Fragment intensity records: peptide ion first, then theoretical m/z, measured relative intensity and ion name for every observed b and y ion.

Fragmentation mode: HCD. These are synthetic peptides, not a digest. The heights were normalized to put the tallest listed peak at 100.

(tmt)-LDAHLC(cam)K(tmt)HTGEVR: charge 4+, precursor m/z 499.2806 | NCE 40
175.119 29 y1
274.187 44 y2
333.692 29 b4^2
343.254 10 b1
349.683 2 y6^2
390.234 3 b5^2
403.230 2 y3
432.921 3 b7^3
443.582 2 y9^3
458.281 100 b2
460.251 14 y4
470.250 4 b6^2
478.608 1 b8^3
489.268 4 y10^3
512.947 1 y11^3
528.312 15 y7^2
529.318 83 b3
531.297 1 b10^3
561.299 25 y5
607.334 1 b12^3
608.327 30 y8^2
648.879 2 b7^2
664.869 26 y9^2
666.377 24 b4
698.358 16 y6
733.398 3 y10^2
768.917 1 y11^2
779.461 4 b5
826.430 3 y12^2

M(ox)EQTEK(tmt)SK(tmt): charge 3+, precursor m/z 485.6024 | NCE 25
277.085 19 b2
376.276 18 y1
405.144 18 b3
410.786 41 y3^2
463.308 21 y2
475.308 43 y4^2
496.750 9 b6^2
506.192 4 b4
525.832 100 y5^2
589.861 92 y6^2
654.382 21 y7^2

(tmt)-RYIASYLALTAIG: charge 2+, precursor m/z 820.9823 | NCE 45
189.123 12 y2
386.271 14 b1
492.279 100 b6^2
548.821 92 b7^2
584.340 49 b8^2
640.882 4 b9^2
662.419 4 b3
733.456 8 b4
820.488 38 b5
821.477 8 y8
983.551 75 b6
1096.635 34 b7
1167.672 28 b8
1280.756 2 b9

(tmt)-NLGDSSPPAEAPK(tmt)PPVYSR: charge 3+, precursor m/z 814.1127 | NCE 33
175.119 24 y1
262.151 7 y2
344.213 47 b1
359.698 2 y6^2
425.214 8 y3
457.297 27 b2
514.319 12 b3
538.327 2 y7^2
586.853 100 y8^2
621.336 8 y5
622.372 90 y9^2
629.346 76 b4
686.893 9 y10^2
716.378 23 b5
718.388 74 y6
722.411 1 y11^2
770.938 13 y12^2
803.410 98 b6
819.464 76 y13^2
861.975 39 b13^2
862.980 19 y14^2
900.462 3 b7
906.496 25 y15^2
964.010 2 y16^2
992.521 11 y17^2
1008.562 2 b16^2
1049.062 6 y18^2
1068.552 5 b9
1075.646 3 y7
1090.094 1 b17^2
1133.610 7 b18^2
1172.699 33 y8
1197.595 14 b10
1243.736 9 y9
1268.632 8 b11
1372.779 4 y10
1443.816 3 y11
1540.869 6 y12
1637.921 1 y13